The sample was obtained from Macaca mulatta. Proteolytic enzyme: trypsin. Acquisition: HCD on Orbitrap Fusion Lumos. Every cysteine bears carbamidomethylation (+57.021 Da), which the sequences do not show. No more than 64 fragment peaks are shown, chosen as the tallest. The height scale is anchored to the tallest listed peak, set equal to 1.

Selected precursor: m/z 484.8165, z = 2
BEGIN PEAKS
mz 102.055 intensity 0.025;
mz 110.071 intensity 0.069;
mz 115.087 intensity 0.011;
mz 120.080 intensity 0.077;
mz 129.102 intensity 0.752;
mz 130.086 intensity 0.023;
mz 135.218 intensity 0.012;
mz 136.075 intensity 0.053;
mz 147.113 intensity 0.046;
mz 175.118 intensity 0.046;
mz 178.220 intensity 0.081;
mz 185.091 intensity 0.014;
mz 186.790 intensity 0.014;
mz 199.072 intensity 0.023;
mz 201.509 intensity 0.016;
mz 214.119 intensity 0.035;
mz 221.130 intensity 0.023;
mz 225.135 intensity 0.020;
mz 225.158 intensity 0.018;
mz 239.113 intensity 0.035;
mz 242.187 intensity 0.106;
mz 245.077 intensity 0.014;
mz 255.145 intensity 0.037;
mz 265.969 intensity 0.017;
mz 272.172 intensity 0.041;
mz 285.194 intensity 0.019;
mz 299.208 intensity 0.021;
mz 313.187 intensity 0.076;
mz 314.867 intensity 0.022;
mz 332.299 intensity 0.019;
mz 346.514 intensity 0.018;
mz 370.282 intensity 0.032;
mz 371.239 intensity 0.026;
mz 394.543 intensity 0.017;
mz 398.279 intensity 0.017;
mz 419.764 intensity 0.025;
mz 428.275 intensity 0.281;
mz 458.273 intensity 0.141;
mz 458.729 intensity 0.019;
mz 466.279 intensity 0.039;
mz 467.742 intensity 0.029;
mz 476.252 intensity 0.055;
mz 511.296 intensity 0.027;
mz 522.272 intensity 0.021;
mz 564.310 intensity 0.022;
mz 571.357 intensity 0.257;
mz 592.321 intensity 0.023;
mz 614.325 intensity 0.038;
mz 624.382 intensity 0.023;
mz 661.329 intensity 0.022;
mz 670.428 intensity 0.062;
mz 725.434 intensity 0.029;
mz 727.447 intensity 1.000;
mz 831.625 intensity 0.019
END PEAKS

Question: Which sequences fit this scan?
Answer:
- IKGVISVPR [99%]

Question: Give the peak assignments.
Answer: 727.45 [y(7)] | 428.28 [y(8)++] | 571.36 [y(5)] | 458.27 [y(4)] | 242.19 [b(2)] | 670.43 [y(6)] | 175.12 [y(1)] | 272.17 [y(2)] | 255.15 [y(2)-NH3] | 370.28 [a(4)] | 371.24 [y(3)] | 419.76 [y(8)-NH3++] | 221.13 [y(4)-NH3++] | 299.21 [b(3)] | 285.19 [internal KGV] | 225.16 [b(2)-NH3] | 398.28 [b(4)]

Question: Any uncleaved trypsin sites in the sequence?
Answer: 1 found, after K2.

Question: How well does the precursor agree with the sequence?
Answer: The calculated m/z comes out at 484.8162, for an error of +0.6 ppm.

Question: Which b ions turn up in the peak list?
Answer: b2, b3 and b4.

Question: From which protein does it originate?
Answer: Apolipoprotein B-100 (APOB, F7CEU1), residues 1116 to 1124 (other genes whose proteins hold it: 1).